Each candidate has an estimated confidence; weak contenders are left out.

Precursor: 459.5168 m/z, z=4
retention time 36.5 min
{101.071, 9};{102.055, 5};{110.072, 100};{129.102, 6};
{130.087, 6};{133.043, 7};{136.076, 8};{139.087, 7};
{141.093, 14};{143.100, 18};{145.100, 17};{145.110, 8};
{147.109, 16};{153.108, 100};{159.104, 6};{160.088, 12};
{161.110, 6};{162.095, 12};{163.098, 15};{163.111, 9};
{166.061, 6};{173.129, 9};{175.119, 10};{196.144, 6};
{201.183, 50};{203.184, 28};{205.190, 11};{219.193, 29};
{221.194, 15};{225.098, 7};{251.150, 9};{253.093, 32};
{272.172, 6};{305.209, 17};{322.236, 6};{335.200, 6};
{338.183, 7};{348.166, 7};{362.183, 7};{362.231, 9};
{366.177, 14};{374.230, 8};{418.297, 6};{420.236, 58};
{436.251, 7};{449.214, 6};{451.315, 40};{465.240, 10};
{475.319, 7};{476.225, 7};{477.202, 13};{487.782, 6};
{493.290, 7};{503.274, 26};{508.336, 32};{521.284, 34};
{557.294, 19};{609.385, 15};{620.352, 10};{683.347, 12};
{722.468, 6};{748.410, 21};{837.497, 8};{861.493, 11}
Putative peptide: (itraq8)-DTVQIHDITGK(itraq8)
Certainty: 99%
Calculated mass: 1834.0410 Da
Precursor error: -1.6 ppm
Bonds covered: 10 of 10
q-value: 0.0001
Source protein: Fibrinogen gamma chain (FGG, P02679)
Residues: 167-177
Annotated peaks:
101.071 imm. Q
110.072 imm. H
305.209 whole tag
366.177 IHD internal
420.236 b1
451.315 y1
487.782 y6++
493.290 a2
503.274 b2-H2O
508.336 y2
521.284 b2
557.294 b7++
609.385 y3
620.352 b3
722.468 y4
748.410 b4
837.497 y5
861.493 b5

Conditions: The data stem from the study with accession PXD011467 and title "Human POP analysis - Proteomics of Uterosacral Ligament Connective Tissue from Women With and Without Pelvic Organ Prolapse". Taxonomy: Homo sapiens. Experimental condition: material: uterosacral ligament connective tissue. Digest: trypsin. Instrument of acquisition: Q Exactive.